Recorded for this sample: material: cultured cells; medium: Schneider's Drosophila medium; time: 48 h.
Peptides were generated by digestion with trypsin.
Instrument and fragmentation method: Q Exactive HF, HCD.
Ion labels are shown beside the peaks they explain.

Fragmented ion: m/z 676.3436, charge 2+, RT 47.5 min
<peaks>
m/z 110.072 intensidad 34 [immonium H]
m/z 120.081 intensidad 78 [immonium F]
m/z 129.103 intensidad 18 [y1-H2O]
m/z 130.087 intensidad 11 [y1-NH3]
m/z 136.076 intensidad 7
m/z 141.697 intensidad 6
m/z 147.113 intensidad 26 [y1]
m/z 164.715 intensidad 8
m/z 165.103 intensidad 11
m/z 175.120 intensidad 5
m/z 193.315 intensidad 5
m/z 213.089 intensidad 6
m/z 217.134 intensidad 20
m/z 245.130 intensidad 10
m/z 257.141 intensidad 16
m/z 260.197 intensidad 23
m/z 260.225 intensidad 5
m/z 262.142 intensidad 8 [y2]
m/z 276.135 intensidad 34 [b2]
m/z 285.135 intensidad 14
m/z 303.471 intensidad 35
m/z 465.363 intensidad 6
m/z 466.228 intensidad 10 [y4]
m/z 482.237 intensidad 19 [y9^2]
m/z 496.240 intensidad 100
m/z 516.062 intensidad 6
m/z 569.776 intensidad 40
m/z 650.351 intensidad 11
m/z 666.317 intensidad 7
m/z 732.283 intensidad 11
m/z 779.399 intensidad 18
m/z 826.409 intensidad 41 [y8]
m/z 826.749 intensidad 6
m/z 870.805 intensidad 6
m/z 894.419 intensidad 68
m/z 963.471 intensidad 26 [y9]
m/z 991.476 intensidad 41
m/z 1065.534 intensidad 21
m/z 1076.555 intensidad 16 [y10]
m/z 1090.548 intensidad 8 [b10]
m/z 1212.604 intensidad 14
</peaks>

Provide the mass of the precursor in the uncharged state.
1350.673 Da, from (m/z − 1.00728) × 2.

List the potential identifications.
* FQLHGGFVGFDK: almost certain

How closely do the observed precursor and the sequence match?
Referenced to the computed m/z of 676.3433, the error is +0.4 ppm.

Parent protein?
Galactose mutarotase (CG10467-RA, C5WLR2), residues 118 to 129 (not unique: other genes encoding it, 1).

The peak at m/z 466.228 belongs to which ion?
The ion y4 gives the peak at m/z 466.228; it corresponds to the last 4 residues (GFDK), charge 1+.